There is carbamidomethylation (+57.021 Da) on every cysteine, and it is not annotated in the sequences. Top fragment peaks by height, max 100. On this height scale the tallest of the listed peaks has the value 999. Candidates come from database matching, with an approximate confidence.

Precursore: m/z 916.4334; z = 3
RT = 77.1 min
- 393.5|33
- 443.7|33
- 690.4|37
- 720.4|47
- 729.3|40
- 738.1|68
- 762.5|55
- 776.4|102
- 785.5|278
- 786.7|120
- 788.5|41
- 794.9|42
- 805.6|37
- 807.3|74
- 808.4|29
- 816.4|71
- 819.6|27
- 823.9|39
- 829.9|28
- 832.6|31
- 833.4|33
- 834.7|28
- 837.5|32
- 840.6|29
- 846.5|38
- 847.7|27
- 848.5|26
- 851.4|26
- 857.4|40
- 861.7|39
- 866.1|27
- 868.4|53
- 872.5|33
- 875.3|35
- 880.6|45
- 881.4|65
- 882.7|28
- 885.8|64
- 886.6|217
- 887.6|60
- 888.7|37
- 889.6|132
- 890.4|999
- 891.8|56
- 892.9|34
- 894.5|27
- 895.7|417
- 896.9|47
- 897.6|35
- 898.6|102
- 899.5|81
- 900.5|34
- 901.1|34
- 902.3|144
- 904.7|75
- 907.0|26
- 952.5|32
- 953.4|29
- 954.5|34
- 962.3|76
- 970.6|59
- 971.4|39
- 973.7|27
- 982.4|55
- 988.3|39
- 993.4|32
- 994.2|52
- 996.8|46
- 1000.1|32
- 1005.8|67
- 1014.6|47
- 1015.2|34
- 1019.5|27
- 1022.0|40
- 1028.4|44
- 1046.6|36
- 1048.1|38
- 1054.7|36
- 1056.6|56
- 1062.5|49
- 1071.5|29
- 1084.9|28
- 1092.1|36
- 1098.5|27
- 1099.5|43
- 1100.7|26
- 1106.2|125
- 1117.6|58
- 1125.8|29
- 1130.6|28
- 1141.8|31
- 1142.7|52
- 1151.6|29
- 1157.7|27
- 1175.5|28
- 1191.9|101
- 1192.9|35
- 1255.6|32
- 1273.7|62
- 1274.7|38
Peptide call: STEECLSYFGVSETTGLTPDQVK(carb)R, 35%
Peak identities:
785.5 y6
886.6 y7
1056.6 y9
1157.7 y10
889.6 y16^2+
720.4 b6
1117.6 b9
1273.7 b11
952.5 b8-18
1255.6 b11-18
786.7 y6 iso1
887.6 y7 iso1
1274.7 b11 iso1

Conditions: Organism(s): Mus musculus. Conditions of this sample: strain: C57BL/6J; material: soleus muscle; treatment: hindlimb unloading. enzyme=trypsin. Source instrument: LTQ Orbitrap Elite. Fragments were measured at unit resolution, so match them within 0.5 m/z.